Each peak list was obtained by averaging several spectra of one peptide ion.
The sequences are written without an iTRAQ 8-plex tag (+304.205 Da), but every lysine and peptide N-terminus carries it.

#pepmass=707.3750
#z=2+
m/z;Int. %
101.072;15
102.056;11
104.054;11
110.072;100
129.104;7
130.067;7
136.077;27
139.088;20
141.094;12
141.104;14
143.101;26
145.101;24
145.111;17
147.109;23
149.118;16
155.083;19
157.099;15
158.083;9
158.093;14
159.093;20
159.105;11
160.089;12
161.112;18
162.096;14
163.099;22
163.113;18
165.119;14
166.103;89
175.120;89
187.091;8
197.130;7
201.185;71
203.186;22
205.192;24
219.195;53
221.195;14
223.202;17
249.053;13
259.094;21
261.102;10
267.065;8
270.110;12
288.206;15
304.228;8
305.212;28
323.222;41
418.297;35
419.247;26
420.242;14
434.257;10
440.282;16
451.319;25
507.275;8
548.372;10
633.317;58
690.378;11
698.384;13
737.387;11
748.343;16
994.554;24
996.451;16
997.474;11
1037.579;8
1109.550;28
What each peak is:
m/z 101.072: immonium Q
m/z 158.093: y1-NH3+
m/z 159.093: immonium W
m/z 175.120: y1+
m/z 305.212: tag ion
m/z 418.297: b1+
m/z 633.317: y5+
m/z 698.384: prec-H2O++
m/z 748.343: y6+
m/z 996.451: y8+
Best candidate: LTFN[+0.9840]GQWSR
Conf.: confident
Alternatives: n/a
Mods: deamidation on N4 | Chemical formula: C57[13C]7H96N17[15N]O18 | Calculated monoisotopic mass: 1412.7355 Da | Explained intensity: 22% | Bonds covered: 4 of 8 | Species: Escherichia coli | Residues the ladder does not order: T2-F3, G5-S8

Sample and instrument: The material is from Escherichia coli. Ions fragmented via HCD.